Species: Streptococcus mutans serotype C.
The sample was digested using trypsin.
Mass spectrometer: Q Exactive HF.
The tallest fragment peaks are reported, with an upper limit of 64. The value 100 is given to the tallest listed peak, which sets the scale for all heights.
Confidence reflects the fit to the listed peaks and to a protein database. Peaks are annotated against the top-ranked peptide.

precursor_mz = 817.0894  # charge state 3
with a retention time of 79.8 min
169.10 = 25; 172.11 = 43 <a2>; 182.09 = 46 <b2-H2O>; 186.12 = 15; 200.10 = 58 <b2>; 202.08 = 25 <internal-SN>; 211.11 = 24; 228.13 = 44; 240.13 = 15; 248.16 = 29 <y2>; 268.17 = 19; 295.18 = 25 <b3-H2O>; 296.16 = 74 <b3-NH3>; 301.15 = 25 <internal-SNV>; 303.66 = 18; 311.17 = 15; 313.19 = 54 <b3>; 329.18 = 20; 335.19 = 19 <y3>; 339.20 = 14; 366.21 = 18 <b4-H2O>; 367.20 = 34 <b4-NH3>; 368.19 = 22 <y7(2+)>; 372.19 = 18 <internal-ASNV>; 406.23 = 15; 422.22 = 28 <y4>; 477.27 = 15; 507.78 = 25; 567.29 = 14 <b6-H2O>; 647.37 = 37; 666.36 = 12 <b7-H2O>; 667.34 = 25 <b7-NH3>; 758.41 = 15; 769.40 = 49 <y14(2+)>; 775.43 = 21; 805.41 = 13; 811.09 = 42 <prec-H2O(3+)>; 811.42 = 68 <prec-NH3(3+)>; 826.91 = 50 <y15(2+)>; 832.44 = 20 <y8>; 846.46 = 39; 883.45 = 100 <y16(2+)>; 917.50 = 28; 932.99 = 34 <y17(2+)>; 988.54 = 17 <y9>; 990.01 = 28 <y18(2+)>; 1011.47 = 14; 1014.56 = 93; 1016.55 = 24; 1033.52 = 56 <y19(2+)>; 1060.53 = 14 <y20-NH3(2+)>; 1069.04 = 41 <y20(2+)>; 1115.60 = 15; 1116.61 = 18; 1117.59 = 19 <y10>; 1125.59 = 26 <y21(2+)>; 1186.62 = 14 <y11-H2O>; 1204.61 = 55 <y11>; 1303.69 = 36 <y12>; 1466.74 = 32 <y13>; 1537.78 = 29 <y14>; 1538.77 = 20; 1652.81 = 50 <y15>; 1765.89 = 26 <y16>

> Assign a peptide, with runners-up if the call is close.
* QALASNVIDAYVSERPEALSSTK	confident

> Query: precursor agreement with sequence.
Theory gives m/z 817.0905; the error is then -1.3 ppm.

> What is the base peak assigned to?
The peak at m/z 883.45 is y16(2+): the last 16 residues (IDAYVSERPEALSSTK), charge 2+.